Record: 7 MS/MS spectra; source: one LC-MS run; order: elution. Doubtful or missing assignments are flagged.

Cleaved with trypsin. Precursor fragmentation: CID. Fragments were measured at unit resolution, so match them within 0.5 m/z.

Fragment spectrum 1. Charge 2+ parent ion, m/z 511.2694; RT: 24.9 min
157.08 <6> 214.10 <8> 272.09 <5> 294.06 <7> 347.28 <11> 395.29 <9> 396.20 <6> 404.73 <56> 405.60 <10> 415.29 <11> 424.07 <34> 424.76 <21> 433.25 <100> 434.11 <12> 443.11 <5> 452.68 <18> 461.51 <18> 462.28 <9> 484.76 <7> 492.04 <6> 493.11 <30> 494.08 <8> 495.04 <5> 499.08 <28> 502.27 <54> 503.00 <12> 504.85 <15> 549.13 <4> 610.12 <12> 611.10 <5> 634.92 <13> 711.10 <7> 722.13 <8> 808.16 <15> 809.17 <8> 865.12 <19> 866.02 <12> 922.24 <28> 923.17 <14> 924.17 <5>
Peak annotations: y2+ (294.06), y3+ (395.29), y5+ (610.12), y7+ (808.16), y7++ (404.73), y8+ (865.12), y8++ (433.25), y9+ (922.24), y9++ (461.51), b2+ (157.08), b3+ (214.10), y4-NH3+ (492.04), y8-H2O++ (424.07), y9-H2O++ (452.68), precursor-H2O++ (502.27), y5+ 13C (611.10), y7+ 13C (809.17), y8+ 13C (866.02), y9+ 13C (923.17)
Proposed sequence: VGGPTTNTFK [99%]
Residues the ladder does not order: P4-T5, T6-N7, F9-K10

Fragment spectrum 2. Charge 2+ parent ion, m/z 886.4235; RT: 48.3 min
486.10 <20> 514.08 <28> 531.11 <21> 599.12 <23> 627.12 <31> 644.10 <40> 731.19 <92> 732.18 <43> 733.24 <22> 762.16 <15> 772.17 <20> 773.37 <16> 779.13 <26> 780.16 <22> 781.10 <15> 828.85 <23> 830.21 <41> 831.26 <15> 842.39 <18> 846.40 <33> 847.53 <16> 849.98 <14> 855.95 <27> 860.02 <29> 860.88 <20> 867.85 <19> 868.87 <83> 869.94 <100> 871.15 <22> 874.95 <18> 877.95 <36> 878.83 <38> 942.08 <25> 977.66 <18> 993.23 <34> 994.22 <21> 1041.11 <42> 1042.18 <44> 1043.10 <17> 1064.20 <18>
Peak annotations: y7+ (731.19), y8+ (830.21), y9+ (993.23), y10+ (1064.20), y16++ (828.85), b8+ (779.13), b9+ (942.08), b10+ (1041.11), y7+ 13C (732.18), y8+ 13C (831.26), y9+ 13C (994.22)
Proposed sequence: DPYTGSSAYVPAEISSK [90%]
Residues the ladder does not order: P2-S7, P11-K17

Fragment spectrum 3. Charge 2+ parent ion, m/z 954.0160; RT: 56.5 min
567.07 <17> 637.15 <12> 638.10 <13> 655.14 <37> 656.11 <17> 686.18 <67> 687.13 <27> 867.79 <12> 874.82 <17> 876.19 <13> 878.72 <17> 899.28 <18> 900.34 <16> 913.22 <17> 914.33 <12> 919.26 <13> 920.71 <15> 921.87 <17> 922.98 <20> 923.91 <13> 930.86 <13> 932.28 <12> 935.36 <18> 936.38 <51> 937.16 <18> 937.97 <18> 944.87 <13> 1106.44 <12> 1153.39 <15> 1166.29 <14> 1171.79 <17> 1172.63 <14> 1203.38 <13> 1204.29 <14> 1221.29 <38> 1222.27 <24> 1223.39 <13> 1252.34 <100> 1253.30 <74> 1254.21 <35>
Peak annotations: y6+ (686.18), y8+ (913.22), y11+ (1252.34), y16++ (867.79), b7+ (655.14), b12+ (1221.29), b7-H2O+ (637.15), b7-NH3+ (638.10), b12-H2O+ (1203.38), b12-NH3+ (1204.29), precursor-H2O++ (944.87), b7+ 13C (656.11), y6+ 13C (687.13), y8+ 13C (914.33), b12+ 13C (1222.27), y11+ 13C (1253.30)
Proposed sequence: GDLGAQIPLEQVPSVQQK [60%]

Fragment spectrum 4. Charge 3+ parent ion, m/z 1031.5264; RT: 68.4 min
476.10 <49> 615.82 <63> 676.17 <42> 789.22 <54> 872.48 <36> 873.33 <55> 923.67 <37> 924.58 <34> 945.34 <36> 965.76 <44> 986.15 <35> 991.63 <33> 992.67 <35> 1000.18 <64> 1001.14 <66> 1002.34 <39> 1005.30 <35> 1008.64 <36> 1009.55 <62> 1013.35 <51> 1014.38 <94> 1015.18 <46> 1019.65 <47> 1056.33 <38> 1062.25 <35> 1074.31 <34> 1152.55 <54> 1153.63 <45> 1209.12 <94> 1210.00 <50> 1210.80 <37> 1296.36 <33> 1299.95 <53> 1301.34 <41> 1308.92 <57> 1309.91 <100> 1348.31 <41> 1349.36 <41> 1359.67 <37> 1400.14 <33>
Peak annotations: y4+ (476.10), y6+ (676.17), y7+ (789.22), y9+ (945.34), y12+ (1348.31), y24++ (1296.36), b16++ (873.33), b19++ (1074.31), b21++ (1152.55), b22++ (1209.12), b24++ (1308.92), b25++ (1359.67), y12+ 13C (1349.36)
Proposed sequence: KFILPENANM(ox)EAISAVC(cam)QDGVLTVTVEK [90%]
Residues the ladder does not order: K1-L4, P5-V16, C17-D19, G20-V21, T23-V24, V26-K28

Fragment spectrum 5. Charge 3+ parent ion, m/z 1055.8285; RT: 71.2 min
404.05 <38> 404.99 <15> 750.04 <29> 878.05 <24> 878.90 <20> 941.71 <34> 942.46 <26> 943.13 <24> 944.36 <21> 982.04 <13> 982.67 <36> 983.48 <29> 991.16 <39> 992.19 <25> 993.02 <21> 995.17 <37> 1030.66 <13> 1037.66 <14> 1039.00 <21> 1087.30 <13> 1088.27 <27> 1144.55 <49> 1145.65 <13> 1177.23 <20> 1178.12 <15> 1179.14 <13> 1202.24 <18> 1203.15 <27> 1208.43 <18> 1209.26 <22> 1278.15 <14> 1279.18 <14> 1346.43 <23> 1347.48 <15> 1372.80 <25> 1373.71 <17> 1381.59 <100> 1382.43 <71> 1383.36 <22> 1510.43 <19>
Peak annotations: y3+ (404.05), y6+ (750.04), y7+ (878.05), y8+ (991.16), y9+ (1177.23), y10+ (1278.15), y17++ (982.67), b10+ (1087.30), b11+ (1202.24), b19++ (995.17), b21++ (1144.55), b22++ (1208.43), b24++ (1346.43), b25++ (1381.59), b27++ (1510.43), y8+ 13C (992.19), y9+ 13C (1178.12), y10+ 13C (1279.18)
Proposed sequence: VGNPAKPYFLDPDTGSDLTWLQC(cam)DAPC(cam)K [90%]
Residues the ladder does not order: V1-L10, P12-L18, C23-D24, P26-C27

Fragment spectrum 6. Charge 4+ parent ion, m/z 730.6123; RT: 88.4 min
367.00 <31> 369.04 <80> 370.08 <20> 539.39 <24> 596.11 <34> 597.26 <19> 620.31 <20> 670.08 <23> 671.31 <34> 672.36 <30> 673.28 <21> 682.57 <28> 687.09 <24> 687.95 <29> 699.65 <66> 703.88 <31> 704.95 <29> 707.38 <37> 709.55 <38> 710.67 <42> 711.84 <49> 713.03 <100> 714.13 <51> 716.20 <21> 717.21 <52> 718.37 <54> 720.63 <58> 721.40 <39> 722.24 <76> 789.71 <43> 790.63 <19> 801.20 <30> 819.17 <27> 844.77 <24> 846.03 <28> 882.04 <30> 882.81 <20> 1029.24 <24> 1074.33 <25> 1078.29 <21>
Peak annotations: y3+ (369.04), y5+ (539.39), y6+ (596.11), y7+ (709.55), y13++ (671.31), y14++ (720.63), b13++ (789.71), y3+ 13C (370.08)
Proposed sequence: YIPSNTFSYYDQVLDTTAMLGAVPPR [40%]; YIPSNTFSYYDQVLDTTAMIGAVPPR [15%]
I/L variants: identical fragment masses.

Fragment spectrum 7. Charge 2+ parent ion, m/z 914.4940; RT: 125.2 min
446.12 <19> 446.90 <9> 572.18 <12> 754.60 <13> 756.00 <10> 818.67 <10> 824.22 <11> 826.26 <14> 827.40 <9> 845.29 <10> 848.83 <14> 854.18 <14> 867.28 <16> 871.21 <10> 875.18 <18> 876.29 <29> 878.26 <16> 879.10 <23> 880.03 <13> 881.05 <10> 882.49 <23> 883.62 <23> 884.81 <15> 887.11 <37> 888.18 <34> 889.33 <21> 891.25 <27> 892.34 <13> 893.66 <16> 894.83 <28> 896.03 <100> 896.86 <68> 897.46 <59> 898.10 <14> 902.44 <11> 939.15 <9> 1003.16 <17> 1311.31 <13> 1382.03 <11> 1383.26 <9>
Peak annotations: y4+ (446.12), b8+ (826.26), b8+ 13C (827.40)
Proposed sequence: (pyro)-QAQFLLAAIQMIAEAAR [90%]
Residues the ladder does not order: Q1-A8, I9-A13, E14-R17